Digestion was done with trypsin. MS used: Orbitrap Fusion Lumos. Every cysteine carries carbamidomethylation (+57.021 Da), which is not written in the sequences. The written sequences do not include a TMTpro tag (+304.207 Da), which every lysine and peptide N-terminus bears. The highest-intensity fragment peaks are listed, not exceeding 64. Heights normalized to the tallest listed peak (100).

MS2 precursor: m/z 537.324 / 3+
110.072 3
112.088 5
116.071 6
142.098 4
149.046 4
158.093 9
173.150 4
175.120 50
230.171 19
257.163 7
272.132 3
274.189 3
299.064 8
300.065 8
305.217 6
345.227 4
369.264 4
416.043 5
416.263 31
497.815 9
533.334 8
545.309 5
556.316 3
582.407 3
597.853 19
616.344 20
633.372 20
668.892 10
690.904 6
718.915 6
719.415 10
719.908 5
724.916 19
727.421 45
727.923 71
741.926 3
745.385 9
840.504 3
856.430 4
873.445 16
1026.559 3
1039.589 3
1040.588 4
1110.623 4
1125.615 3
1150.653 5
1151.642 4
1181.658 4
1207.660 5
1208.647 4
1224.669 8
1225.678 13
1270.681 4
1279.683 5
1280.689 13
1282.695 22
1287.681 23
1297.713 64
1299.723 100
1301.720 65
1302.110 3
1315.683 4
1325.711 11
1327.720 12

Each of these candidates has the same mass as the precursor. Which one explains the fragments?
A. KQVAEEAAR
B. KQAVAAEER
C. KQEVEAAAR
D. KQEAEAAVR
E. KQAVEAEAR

Candidate D: KQEAEAAVR. b and y ions matched in the spectrum: 4 for A, 4 for B, 6 for C, 14 for D and 4 for E.

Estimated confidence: 99%
Peak labels:
175.120: y1
416.263: y4
633.372: b6^2+
616.344: y6
597.853: b5^2+
873.445: y8
668.892: b7^2+
745.385: y7
158.093: y1-NH3
497.815: b3^2+
533.334: b4^2+
257.163: y2-NH3
305.217: cleaved tag
112.088: immonium R-NH3
545.309: y5
345.227: y3
856.430: y8-NH3
369.264: b1^2+
274.189: y2